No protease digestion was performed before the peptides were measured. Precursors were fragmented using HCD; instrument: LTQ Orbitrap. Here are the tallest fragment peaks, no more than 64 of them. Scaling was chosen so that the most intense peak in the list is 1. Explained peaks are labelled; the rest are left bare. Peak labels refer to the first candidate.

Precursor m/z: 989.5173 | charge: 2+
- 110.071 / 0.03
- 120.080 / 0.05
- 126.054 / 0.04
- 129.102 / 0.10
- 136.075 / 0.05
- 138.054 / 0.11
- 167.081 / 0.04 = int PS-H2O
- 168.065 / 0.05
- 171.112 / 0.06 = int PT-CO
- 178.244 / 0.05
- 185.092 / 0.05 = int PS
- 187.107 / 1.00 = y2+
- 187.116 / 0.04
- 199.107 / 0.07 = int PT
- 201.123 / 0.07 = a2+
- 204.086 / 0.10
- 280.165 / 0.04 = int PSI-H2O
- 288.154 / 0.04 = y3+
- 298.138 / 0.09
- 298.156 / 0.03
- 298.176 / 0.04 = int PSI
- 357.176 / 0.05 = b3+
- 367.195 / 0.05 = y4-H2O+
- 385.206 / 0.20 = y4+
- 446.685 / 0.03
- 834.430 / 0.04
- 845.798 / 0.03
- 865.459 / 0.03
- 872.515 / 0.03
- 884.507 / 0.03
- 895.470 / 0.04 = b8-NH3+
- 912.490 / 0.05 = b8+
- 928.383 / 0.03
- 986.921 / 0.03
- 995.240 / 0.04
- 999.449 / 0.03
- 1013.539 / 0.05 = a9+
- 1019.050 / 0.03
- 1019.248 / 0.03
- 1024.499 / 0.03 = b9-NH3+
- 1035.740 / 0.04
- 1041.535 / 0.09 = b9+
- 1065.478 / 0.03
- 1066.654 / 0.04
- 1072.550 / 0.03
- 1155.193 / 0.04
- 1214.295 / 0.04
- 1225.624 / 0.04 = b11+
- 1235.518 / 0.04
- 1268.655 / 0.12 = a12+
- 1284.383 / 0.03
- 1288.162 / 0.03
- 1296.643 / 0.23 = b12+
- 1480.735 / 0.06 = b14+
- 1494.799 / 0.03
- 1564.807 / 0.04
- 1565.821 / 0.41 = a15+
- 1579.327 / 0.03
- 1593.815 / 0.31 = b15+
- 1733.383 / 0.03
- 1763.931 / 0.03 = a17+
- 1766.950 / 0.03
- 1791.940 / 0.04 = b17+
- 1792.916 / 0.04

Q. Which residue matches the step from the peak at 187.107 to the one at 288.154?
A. The spacing of 101.047 matches threonine (T), whose residue mass is 101.048.

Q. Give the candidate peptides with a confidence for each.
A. DLQQSIAREPSAPSIPTPA (99%)